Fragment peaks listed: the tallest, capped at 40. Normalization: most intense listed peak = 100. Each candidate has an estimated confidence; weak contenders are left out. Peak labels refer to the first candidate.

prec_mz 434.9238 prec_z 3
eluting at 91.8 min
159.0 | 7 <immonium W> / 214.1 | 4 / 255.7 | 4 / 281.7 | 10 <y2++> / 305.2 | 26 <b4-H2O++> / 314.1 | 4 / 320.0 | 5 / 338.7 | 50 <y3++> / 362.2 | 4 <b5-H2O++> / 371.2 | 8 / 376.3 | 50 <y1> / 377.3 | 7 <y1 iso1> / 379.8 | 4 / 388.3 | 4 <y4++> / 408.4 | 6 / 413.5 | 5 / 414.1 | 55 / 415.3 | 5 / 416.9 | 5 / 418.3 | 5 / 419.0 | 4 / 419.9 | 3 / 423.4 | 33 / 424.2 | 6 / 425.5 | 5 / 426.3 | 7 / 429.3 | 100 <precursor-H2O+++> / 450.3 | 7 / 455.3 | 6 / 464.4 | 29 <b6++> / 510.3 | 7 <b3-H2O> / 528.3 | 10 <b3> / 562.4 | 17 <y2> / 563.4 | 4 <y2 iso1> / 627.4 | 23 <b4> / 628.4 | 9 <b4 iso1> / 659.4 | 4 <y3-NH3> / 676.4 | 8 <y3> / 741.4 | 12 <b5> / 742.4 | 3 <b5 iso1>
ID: [TMT6plex]-NPSVNWK[TMT6plex]
Match confidence: confident
PTMs: a TMT 6/10/11-plex tag on the N-terminus and a TMT 6/10/11-plex tag on K7
Chemical formula: C54[13C]8H97N13[15N]2O15
Precursor error: -0.1 ppm
Cleavages seen: 4 of 6
Species: Homo sapiens
Neutral mass: 1301.750 Da
Order not shown by the fragments: N1-S3

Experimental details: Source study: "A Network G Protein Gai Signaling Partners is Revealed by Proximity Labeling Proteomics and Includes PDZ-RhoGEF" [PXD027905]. Sample: Homo sapiens. Enzyme: trypsin. MS instrument: Orbitrap Fusion | fragmentation: CID. MS2 resolution: low (0.5 m/z tolerance).